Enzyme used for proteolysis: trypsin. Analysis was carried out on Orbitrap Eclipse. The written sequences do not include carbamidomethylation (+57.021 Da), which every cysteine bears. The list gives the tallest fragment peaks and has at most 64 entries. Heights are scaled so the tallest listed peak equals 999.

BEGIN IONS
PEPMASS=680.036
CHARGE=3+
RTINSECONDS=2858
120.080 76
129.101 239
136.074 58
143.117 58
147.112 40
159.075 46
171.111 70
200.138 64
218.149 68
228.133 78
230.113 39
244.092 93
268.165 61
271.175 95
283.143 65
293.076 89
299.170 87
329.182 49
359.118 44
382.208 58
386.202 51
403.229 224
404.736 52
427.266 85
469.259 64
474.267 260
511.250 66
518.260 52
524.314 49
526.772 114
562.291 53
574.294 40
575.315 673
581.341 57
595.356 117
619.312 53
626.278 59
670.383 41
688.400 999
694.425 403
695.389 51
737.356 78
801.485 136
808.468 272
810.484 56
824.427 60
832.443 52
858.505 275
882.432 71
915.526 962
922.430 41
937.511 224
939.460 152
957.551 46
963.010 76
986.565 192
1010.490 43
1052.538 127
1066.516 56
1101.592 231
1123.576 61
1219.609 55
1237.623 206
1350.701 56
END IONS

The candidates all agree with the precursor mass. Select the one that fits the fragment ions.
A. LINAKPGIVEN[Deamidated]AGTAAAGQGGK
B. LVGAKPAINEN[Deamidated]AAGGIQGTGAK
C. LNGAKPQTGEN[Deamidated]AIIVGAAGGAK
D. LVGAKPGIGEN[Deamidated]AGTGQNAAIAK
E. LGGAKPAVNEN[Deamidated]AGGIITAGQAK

E; LGGAKPAVNEN[Deamidated]AGGIITAGQAK.

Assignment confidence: 99%
Ion assignments: 129.101 y1-H2O, 143.117 a2, 147.112 y1, 171.111 b2, 200.138 a3, 218.149 y2, 228.133 b3, 230.113 int(TAG), 244.092 int(NE), 268.165 int(PAV), 271.175 a4, 299.170 b4, 329.182 y3-NH3, 359.118 int(NEN[Deamidated]), 382.208 int(PAVN), 386.202 y4-NH3, 403.229 y4, 404.736 b9^2, 427.266 b5, 469.259 b10^2, 474.267 y5, 511.250 int(PAVNE), 518.260 b11-NH3^2, 524.314 b6, 526.772 b11^2, 562.291 b12^2, 575.315 y6, 595.356 b7, 619.312 b14^2, 626.278 int(PAVNEN[Deamidated]), 670.383 y7-H2O, 688.400 y7, 694.425 b8, 801.485 y8, 808.468 b9, 858.505 y9, 915.526 y10, 937.511 b10, 963.010 y21^2, 986.565 y11, 1052.538 b11, 1101.592 y12, 1123.576 b12, 1219.609 b14-H2O, 1237.623 b14, 1350.701 b15